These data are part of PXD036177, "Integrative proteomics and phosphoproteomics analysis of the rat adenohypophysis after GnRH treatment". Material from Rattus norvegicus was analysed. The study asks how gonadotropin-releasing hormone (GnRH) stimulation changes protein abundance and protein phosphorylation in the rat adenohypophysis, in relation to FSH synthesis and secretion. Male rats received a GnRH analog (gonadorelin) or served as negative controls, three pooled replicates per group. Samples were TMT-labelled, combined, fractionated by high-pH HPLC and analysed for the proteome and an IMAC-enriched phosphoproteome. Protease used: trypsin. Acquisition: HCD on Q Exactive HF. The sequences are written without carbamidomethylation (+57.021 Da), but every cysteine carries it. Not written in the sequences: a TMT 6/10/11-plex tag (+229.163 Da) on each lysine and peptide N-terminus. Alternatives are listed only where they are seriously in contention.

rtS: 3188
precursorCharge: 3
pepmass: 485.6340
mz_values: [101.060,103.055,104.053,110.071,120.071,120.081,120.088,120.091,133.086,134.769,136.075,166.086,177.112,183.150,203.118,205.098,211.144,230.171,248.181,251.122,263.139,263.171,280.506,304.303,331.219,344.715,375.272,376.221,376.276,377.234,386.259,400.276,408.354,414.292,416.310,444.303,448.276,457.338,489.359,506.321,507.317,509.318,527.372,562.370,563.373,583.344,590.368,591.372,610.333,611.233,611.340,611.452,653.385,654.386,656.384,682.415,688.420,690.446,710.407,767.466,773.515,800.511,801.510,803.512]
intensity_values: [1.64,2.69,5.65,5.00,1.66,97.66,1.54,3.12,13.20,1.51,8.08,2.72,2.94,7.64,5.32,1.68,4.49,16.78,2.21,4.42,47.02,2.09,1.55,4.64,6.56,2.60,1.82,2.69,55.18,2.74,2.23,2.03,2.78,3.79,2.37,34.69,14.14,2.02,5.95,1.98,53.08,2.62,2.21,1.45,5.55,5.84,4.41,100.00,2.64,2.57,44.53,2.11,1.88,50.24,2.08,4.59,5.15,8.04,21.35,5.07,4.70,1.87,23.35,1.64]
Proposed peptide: TIFPLFMK
Reliability: 99%
Also possible: none
Molecular formula: C66[13C]8H117N11[15N]2O14S | Calculated mass: 1453.8773 Da | Backbone bonds with an ion: 7 of 7 | Source protein: Beta-catenin-like protein 1 (Ctnnbl1, Q4V8K2) | Organism: Rattus norvegicus | Measured neutral mass: 1453.880 Da
Fragment annotation: 104.05 is Imm-M, 120.08 is Imm-F, 183.15 is int. PL-CO, 211.14 is int. PL, 230.17 is intact tag, 331.22 is b1+, 376.28 is y1+, 416.31 is a2+, 444.30 is b2+, 507.32 is y2+, 563.37 is a3+, 591.37 is b3+, 654.39 is y3+, 688.42 is b4+, 767.47 is y4+, 773.52 is a5+, 801.51 is b5+